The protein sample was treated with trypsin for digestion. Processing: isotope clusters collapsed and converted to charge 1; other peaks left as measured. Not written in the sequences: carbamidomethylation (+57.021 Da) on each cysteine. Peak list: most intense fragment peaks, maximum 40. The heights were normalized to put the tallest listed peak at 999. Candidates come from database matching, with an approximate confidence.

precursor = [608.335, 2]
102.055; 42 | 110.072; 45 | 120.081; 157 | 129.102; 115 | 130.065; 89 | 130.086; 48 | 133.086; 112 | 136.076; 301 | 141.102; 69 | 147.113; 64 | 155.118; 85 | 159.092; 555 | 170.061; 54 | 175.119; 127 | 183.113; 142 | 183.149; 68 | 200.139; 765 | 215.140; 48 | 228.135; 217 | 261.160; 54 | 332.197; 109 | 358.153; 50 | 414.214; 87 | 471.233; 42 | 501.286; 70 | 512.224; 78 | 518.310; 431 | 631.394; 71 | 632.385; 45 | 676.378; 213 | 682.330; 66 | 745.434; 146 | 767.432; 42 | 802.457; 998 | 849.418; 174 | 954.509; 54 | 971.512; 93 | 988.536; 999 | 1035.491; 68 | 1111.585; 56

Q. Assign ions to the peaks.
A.
175.119: y1
518.310: y4
631.394: y5
745.434: y6
802.457: y7
988.536: y8
228.135: b2
414.214: b3
471.233: b4
501.286: y4-NH3
971.512: y8-NH3
200.139: a2
358.153: int WGN
120.081: F immonium
159.092: W immonium

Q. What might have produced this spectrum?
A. NLWGNLPVFR 0.99

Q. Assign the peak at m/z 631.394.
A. The peak at m/z 631.394 is assigned to y5, which represents the last 5 residues (LPVFR), charge 1+.

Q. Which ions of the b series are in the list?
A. b2, b3 and b4.

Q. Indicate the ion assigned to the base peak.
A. The peak at m/z 988.536 belongs to y8, i.e. the last 8 residues (WGNLPVFR), charge 1+.